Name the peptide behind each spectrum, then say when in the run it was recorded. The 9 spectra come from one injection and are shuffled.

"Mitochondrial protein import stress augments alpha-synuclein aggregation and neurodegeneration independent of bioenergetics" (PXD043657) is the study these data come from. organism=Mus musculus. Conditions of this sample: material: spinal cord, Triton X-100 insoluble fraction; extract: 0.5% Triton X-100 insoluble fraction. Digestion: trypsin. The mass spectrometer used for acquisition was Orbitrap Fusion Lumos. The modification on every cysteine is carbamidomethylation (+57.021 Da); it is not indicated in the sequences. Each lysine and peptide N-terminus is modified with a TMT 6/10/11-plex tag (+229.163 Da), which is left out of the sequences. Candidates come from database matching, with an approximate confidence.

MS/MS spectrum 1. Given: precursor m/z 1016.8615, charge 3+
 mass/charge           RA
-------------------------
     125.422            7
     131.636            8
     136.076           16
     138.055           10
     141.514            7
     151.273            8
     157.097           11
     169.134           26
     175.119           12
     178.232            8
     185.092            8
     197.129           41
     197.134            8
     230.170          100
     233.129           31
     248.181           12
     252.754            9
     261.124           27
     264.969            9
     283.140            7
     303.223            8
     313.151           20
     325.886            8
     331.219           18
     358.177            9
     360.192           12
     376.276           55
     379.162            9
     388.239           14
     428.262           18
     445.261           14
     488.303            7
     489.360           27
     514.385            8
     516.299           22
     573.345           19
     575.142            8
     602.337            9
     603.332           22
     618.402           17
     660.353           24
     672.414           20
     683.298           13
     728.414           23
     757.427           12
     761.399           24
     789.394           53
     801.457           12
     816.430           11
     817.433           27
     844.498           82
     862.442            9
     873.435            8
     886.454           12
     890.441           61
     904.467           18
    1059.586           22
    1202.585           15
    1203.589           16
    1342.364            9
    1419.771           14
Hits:
1. SAGASGETPSQPYPAPVYSQPEELK, firm
Peaks accounted for:
136.076 immonium Y
230.170 intact tag
313.151 internal PSQ
358.177 internal PYP
360.192 internal PVY
376.276 y1
379.162 internal YSQ
388.239 b2
445.261 b3
488.303 a4
489.360 y2
516.299 b4
603.332 b5
618.402 y3
660.353 b6
761.399 a7
789.394 b7
844.498 y5
862.442 a8
890.441 b8
1059.586 y7
1202.585 b11
1203.589 b11 iso1
Eluted at 91.4 min

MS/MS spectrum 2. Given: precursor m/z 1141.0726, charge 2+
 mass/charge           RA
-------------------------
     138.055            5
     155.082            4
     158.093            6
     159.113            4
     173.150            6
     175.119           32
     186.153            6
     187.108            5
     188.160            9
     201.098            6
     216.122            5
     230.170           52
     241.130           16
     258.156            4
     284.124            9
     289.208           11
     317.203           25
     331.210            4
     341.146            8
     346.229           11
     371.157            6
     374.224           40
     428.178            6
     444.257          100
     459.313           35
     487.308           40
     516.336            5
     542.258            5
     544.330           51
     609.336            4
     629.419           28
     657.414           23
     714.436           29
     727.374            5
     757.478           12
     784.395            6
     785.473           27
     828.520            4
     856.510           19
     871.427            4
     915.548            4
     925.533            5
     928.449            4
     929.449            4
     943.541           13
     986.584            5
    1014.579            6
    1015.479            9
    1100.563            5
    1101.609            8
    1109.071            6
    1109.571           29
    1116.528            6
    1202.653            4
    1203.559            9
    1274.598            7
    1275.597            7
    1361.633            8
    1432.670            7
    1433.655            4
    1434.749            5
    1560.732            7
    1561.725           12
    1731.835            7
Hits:
1. SGLGLGAASASTSGSGPADSVM[Oxidation]R, firm
Peaks accounted for:
155.082 internal GP
158.093 y1-NH3
159.113 internal SV-CO
175.119 y1
187.108 internal SV
230.170 intact tag
258.156 y2-CH4SO
284.124 internal PAD
289.208 a1
317.203 b1
341.146 internal GPAD
346.229 a2
371.157 internal PADS
374.224 b2
444.257 y4-CH4SO
459.313 a3
487.308 b3
516.336 a4
544.330 b4
629.419 a5
657.414 b5
714.436 b6
727.374 y7-CH4SO
757.478 a7
784.395 y8-CH4SO
785.473 b7
828.520 a8
856.510 b8
871.427 y9-CH4SO
915.548 a9
925.533 b9-H2O
928.449 y10-CH4SO
929.449 y10-CH4SO iso1
943.541 b9
986.584 a10
1014.579 b10
1015.479 y11-CH4SO
1101.609 b11
1109.071 p-CH4SO²⁺
1116.528 y12-CH4SO
1202.653 b12
1203.559 y13-CH4SO
1274.598 y14-CH4SO
1275.597 y14-CH4SO iso1
1361.633 y15-CH4SO
1432.670 y16-CH4SO
1560.732 y18-CH4SO
1561.725 y18-CH4SO iso1
Eluted at 72.7 min

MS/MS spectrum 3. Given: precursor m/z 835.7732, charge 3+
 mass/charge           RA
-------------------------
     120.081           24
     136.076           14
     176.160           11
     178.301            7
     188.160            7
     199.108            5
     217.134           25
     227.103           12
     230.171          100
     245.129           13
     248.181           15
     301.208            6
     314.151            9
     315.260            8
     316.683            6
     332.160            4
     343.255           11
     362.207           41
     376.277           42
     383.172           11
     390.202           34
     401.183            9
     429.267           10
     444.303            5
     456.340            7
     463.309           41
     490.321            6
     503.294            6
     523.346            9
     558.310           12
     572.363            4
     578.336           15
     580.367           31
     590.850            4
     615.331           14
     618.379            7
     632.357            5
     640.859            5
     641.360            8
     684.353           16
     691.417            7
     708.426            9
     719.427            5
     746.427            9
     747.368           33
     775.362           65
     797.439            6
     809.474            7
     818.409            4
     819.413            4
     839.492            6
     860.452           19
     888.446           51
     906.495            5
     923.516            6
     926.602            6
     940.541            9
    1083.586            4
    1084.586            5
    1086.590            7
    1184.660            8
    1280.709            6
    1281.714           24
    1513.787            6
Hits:
1. AQEGCIPFSSIYNTQGFK, firm
Peaks accounted for:
120.081 immonium F
136.076 immonium Y
230.171 intact tag
301.208 b1
314.151 internal PFS-H2O
332.160 internal PFS
376.277 y1
429.267 b2
523.346 y2
558.310 b3
580.367 y3
615.331 b4
708.426 y4
747.368 a5
775.362 b5
809.474 y5
860.452 a6
888.446 b6
906.495 y6-NH3
923.516 y6
1086.590 y7
Eluted at 102.1 min

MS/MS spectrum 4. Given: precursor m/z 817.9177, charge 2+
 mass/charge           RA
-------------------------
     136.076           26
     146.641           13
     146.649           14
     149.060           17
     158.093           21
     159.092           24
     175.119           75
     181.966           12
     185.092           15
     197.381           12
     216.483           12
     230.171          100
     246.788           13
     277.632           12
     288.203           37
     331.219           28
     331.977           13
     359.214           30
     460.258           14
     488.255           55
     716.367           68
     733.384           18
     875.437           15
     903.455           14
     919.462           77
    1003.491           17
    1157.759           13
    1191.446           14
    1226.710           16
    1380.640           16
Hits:
1. EEIDWTTNELR, firm
Peaks accounted for:
158.093 y1-NH3
159.092 immonium W
175.119 y1
230.171 intact tag
288.203 y2
331.219 a1
359.214 b1
460.258 a2
488.255 b2
716.367 b4
733.384 y6
919.462 y7
1003.491 b6
Eluted at 90.5 min

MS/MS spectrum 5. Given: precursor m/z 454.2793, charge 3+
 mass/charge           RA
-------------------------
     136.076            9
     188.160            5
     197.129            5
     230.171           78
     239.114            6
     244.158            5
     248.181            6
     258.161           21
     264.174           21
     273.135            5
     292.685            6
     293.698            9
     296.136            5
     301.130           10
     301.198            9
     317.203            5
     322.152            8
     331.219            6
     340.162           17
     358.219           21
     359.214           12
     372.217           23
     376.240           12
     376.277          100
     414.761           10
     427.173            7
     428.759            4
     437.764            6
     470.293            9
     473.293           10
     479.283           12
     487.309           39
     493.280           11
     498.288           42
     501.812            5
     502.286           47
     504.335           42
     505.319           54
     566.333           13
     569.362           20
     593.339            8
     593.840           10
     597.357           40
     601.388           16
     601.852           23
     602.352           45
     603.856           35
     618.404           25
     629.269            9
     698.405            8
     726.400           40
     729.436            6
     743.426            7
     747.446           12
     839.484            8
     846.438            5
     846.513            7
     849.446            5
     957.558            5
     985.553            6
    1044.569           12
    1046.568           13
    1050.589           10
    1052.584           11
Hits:
1. ERVELEK, firm
Peaks accounted for:
230.171 intact tag
244.158 y2-H2O²⁺
258.161 b2²⁺
331.219 a1
359.214 b1
372.217 b4²⁺
376.277 y1
428.759 b5²⁺
487.309 y2-H2O
493.280 b6²⁺
498.288 b2-NH3
501.812 y6²⁺
505.319 y2
597.357 b3-NH3
618.404 y3
726.400 b4-NH3
729.436 y4-H2O
743.426 b4
747.446 y4
839.484 b5-NH3
846.513 y5
957.558 a6
985.553 b6
Eluted at 51.8 min

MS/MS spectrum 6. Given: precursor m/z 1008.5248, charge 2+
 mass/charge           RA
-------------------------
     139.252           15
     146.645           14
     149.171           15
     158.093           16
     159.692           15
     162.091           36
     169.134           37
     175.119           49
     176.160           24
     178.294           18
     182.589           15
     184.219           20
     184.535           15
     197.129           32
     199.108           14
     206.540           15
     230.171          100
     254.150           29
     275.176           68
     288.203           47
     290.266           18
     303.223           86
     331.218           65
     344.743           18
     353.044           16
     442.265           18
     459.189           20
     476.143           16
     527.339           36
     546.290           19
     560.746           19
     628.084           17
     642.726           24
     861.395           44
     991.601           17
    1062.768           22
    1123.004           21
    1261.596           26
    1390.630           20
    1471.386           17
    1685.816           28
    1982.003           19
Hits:
1. TPVVEGLTEGEEEELR, firm
Peaks accounted for:
158.093 y1-NH3
175.119 y1
230.171 intact tag
288.203 y2
303.223 a1
331.218 b1
527.339 b3
546.290 y4
861.395 y7
1261.596 y11
1390.630 y12
1685.816 y15
Eluted at 93.4 min

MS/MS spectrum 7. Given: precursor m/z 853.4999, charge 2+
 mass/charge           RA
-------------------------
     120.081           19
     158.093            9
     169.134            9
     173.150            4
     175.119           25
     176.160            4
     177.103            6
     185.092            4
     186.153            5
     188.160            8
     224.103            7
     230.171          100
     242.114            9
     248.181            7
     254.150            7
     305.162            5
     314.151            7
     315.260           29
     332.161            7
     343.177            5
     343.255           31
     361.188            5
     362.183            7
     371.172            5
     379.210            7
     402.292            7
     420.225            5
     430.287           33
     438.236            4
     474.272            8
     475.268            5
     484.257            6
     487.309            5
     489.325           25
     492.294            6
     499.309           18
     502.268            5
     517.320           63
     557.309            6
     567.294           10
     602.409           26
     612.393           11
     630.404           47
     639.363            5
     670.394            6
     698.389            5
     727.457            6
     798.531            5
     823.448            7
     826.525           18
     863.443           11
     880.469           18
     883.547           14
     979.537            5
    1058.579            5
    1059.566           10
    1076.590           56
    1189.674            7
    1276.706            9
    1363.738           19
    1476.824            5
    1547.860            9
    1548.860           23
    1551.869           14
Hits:
1. LSSLPVGPSFLGFR, firm
Peaks accounted for:
120.081 immonium F
158.093 y1-NH3
175.119 y1
185.092 internal PS
224.103 internal GPS-H2O
230.171 intact tag
242.114 internal GPS
254.150 internal PVG
305.162 y2-NH3
314.151 internal PSF-H2O
315.260 a1
332.161 internal PSF
343.255 b1
362.183 y3-NH3
379.210 y3
402.292 a2
430.287 b2
438.236 internal PVGPS
475.268 y4-NH3
489.325 a3
492.294 y4
499.309 b3-H2O
502.268 internal PSFLG
517.320 b3
602.409 a4
612.393 b4-H2O
630.404 b4
639.363 y5
727.457 b5
798.531 a6
823.448 y7
826.525 b6
863.443 y8-NH3
880.469 y8
883.547 b7
979.537 y9
1058.579 y10-H2O
1059.566 y10-NH3
1076.590 y10
1189.674 y11
1276.706 y12
1363.738 y13
Eluted at 118.8 min

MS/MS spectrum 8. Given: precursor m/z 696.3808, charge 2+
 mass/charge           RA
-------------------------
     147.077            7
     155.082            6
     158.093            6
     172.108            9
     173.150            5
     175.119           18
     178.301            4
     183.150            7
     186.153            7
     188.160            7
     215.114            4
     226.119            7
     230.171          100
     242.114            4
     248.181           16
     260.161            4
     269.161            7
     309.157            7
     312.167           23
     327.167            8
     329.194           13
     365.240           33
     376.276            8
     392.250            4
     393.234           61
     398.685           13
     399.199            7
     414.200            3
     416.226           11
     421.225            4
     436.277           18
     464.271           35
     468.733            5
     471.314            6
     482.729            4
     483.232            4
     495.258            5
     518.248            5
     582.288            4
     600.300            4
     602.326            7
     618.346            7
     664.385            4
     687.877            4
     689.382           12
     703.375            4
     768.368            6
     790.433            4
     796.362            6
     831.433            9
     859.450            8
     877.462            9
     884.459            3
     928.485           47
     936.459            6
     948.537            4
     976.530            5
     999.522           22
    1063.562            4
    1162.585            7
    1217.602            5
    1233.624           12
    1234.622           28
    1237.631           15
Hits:
1. YAPGATSVSPGR, firm
Peaks accounted for:
155.082 internal PG
158.093 y1-NH3
175.119 y1
215.114 y2-NH3
226.119 internal APG
230.171 intact tag
242.114 internal SPG
312.167 y3-NH3
327.167 internal PGAT
329.194 y3
365.240 a1
393.234 b1
399.199 y4-NH3
414.200 internal PGATS
416.226 y4
436.277 a2
464.271 b2
602.326 y6
618.346 b4
689.382 b5
703.375 y7
790.433 b6
831.433 y9
859.450 b7-H2O
877.462 b7
928.485 y10
948.537 a8
976.530 b8
999.522 y11
1063.562 b9
Eluted at 46.8 min

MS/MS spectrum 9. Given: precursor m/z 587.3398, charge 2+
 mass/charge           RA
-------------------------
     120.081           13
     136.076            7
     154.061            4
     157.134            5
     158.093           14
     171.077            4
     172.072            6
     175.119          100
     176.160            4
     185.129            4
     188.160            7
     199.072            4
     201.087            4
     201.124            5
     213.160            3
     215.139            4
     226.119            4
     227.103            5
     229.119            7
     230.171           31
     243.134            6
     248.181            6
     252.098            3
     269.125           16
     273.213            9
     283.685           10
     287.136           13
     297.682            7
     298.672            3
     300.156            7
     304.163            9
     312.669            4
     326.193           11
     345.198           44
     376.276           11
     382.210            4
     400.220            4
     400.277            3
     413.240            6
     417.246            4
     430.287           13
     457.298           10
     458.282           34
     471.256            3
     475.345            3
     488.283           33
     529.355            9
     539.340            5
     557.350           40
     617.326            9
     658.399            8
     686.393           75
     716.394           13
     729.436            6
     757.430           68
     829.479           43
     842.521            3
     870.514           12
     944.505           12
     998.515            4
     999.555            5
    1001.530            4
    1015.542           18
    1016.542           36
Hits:
1. DLVEALER, firm
Peaks accounted for:
157.134 internal AL-CO
158.093 y1-NH3
175.119 y1
185.129 internal AL
201.087 internal EA
201.124 internal VE-CO
213.160 internal LV
215.139 internal LE-CO
229.119 internal VE
230.171 intact tag
243.134 internal LE
287.136 y2-NH3
300.156 internal VEA
304.163 y2
345.198 b1
400.220 y3-NH3
413.240 internal LVEA
417.246 y3
430.287 a2
458.282 b2
471.256 y4-NH3
488.283 y4
529.355 a3
539.340 b3-H2O
557.350 b3
617.326 y5
658.399 a4
686.393 b4
716.394 y6
729.436 a5
757.430 b5
829.479 y7
842.521 a6
870.514 b6
999.555 b7
Eluted at 89.7 min